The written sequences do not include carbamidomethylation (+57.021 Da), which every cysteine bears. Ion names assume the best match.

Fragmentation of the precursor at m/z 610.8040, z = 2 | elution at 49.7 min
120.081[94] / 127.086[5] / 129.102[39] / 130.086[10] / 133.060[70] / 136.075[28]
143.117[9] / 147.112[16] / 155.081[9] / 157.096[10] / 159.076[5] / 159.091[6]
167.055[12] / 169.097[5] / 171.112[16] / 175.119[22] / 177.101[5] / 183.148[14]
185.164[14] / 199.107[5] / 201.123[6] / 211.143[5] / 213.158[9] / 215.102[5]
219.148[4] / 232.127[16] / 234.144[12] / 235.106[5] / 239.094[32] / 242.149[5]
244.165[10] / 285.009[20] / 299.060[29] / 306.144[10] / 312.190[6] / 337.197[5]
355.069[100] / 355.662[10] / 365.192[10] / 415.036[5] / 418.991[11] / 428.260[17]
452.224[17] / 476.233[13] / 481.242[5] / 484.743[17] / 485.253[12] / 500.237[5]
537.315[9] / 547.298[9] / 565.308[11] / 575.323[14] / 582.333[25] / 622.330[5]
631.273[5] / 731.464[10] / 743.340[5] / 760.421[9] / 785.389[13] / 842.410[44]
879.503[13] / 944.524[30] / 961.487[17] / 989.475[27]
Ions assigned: y1 at 133.060 | y2 at 232.127 | b2 at 171.112 | b4 at 365.192 | b5 at 452.224 | b6 at 565.308 | b7 at 622.330 | b8 at 785.389 | b9 at 842.410 | b10 at 989.475 | y2-NH3 at 215.102 | b6-H2O at 547.298 | a2 at 143.117 | a4 at 337.197 | a6 at 537.315 | a10 at 961.487 | imm. F at 120.081 | imm. Y at 136.075
Peptide call: VAGHSLGYGFVN
ID confidence: confident
Modifications: none | Matched intensity: 39% | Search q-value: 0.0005 | Protein's organism: Mus musculus | Precursor neutral mass: 1219.593 Da | Peptide ends: one end was not made by the enzyme | Order not shown by the fragments: V1-A2, G3-H4

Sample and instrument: The sample was sourced from Mus musculus. Sample conditions: material: male germ cells; fraction: fraction 5. For digestion, trypsin was used. Instrument = Q Exactive HF; fragmentation = HCD.